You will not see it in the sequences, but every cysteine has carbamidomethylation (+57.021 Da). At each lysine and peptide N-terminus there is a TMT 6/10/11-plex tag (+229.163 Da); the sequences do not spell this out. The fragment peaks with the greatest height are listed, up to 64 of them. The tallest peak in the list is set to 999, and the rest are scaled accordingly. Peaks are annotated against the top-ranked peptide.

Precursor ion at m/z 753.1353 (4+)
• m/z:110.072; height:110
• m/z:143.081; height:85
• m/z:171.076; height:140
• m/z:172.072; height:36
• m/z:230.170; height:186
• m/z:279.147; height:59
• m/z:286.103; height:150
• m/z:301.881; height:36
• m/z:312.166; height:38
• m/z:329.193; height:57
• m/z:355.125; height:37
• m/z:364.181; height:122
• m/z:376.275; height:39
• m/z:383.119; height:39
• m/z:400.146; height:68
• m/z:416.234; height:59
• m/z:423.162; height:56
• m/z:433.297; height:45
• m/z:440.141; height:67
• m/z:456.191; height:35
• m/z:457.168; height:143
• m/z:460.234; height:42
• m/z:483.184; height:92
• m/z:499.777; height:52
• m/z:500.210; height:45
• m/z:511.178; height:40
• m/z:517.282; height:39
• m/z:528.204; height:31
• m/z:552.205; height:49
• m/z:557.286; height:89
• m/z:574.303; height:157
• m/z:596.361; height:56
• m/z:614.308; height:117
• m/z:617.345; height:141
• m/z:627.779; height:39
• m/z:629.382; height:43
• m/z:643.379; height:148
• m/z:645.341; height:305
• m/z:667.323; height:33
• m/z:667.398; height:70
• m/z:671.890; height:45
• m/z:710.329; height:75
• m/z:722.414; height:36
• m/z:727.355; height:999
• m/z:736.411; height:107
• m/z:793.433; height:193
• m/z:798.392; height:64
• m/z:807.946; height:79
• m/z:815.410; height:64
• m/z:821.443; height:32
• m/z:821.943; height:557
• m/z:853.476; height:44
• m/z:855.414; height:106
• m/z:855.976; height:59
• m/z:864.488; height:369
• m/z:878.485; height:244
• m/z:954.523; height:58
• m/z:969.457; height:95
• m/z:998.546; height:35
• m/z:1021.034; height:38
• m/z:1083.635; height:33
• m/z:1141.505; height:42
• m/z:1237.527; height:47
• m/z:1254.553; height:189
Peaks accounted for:
- 329.193: y3
- 460.234: y4
- 557.286: y5
- 279.147: y5++
- 614.308: y6
- 727.355: y7
- 364.181: y7++
- 798.392: y8
- 855.414: y9
- 969.457: y10
- 1141.505: y12
- 1254.553: y13
- 627.779: y13++
- 416.234: b2
- 517.282: b3
- 574.303: b4
- 645.341: b5
- 815.410: b7
- 643.379: b9++
- 671.890: b10++
- 736.411: b11++
- 793.433: b12++
- 821.943: b13++
- 878.485: b14++
- 1021.034: b17++
- 312.166: y3-NH3
- 710.329: y7-NH3
- 1237.527: y13-NH3
- 954.523: b16-H2O++
- 617.345: a5
- 143.081: int(P(ox)G-CO)
- 171.076: int(P(ox)G)
- 172.072: int(NG)
- 286.103: int(P(ox)GD)
- 400.146: int(P(ox)GDN)
- 456.191: int(P(ox)GPMG)
- 457.168: int(P(ox)GDNG)
- 528.204: int(P(ox)GDNGA)
- 230.170: intact tag
ID: GETGAP(ox)GLKGENGLP(ox)GDNGAP(ox)GPMGPR
Assignment confidence: 0.75

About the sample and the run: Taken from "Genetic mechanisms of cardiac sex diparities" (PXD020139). Source organism: Mus musculus. The sample: material: heart; mixed conditions: sexes and strains or genotypes in one TMT set; fraction: 3. The protein sample was treated with trypsin for digestion. The peptide ions were fragmented by HCD; the mass spectrometer was Q Exactive HF.